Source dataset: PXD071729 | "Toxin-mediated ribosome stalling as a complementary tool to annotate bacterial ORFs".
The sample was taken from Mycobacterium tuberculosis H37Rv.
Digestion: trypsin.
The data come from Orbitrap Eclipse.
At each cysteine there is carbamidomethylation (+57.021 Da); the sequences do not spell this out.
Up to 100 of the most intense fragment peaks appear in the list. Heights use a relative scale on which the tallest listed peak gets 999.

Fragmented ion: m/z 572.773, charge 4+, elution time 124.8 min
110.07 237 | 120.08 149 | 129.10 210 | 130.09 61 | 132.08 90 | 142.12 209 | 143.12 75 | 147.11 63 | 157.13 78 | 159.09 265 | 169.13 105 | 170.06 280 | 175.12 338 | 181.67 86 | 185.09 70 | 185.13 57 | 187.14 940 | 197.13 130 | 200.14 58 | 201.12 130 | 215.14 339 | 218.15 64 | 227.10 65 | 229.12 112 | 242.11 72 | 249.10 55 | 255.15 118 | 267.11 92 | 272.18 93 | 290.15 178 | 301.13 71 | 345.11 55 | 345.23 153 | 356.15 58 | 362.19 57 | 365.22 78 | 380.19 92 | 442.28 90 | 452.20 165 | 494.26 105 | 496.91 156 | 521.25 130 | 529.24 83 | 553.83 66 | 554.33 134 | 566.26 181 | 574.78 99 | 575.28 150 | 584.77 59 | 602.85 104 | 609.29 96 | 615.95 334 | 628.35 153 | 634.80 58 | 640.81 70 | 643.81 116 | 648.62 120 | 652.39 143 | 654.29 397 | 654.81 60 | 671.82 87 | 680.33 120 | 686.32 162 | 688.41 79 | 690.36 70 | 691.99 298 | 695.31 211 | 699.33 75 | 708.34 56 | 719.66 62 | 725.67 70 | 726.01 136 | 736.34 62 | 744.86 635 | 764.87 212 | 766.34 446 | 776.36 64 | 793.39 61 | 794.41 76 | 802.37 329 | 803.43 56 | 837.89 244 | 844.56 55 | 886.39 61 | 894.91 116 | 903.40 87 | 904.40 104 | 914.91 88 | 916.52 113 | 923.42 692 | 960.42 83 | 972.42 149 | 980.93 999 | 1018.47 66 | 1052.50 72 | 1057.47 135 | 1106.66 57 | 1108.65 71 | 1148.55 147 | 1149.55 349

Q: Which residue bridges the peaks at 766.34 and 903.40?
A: The two peaks differ by 137.06; this matches histidine (H), residue mass 137.06.

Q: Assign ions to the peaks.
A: imm H = 110.07 | imm F = 120.08 | y1 = 175.12 | a2 = 187.14 | b2-H2O = 197.13 | int(LD-CO) = 201.12 | b2 = 215.14 | int(LD) = 229.12 | y2 = 290.15 | y7^2+ = 452.20 | y12^3+ = 496.91 | y9^2+ = 529.24 | y4 = 566.26 | y16^3+ = 615.95 | y17^3+ = 654.29 | y18^3+ = 691.99 | y5 = 695.31 | y19^3+ = 725.67 | y19^3+ iso1 = 726.01 | y12-NH3^2+ = 736.34 | y12^2+ = 744.86 | y6 = 766.34 | y13^2+ = 802.37 | y14^2+ = 837.89 | y15-NH3^2+ = 886.39 | y15^2+ = 894.91 | y7 = 903.40 | y16-NH3^2+ = 914.91 | y16^2+ = 923.42 | y8 = 960.42 | y17-NH3^2+ = 972.42 | y17^2+ = 980.93 | y9 = 1057.47

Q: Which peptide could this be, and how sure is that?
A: ITLDGNADFRQPGHAEFEDR
Estimated confidence: high, 99%
Another precursor seems to contribute: WLEHPEELADEFAK (3+), giving y1 = 147.11 | y2 = 218.15 | y3 = 365.22 | y4 = 494.26 | y5 = 609.29 | y6 = 680.33 | y10 = 1148.55